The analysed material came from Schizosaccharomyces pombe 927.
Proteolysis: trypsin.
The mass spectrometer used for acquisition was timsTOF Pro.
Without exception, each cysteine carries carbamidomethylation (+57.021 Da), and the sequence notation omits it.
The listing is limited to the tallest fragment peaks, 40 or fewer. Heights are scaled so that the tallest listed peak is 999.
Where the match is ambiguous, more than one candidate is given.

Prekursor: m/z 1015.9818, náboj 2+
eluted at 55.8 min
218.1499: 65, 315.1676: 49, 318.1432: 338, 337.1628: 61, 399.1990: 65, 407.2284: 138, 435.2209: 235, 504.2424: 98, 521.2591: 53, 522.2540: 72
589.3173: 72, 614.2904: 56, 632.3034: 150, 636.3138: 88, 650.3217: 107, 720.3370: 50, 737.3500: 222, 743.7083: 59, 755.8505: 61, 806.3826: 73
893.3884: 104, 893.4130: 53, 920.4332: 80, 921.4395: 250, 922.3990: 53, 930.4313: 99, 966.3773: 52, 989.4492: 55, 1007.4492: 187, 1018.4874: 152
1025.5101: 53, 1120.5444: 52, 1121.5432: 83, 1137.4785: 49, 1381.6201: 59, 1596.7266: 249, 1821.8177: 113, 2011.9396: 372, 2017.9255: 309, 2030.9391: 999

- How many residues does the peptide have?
  A total of 19 residues.

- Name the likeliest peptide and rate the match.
  ATYVSQSSSISSEDEEIAK - 99%

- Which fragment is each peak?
  218.1499 y2 | 315.1676 internal VSQ | 318.1432 b3-H2O | 407.2284 a4 | 435.2209 b4 | 504.2424 b5-H2O | 522.2540 b5 | 589.3173 y5 | 632.3034 b6-H2O | 650.3217 b6 | 737.3500 b7 | 806.3826 b8-H2O | 893.3884 b9-H2O | 920.4332 y8 | 989.4492 y9-H2O | 1007.4492 y9 | 1120.5444 y10 | 1381.6201 y13 | 1596.7266 y15 | 2030.9391 prec

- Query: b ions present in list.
  b4, b5, b6 and b7.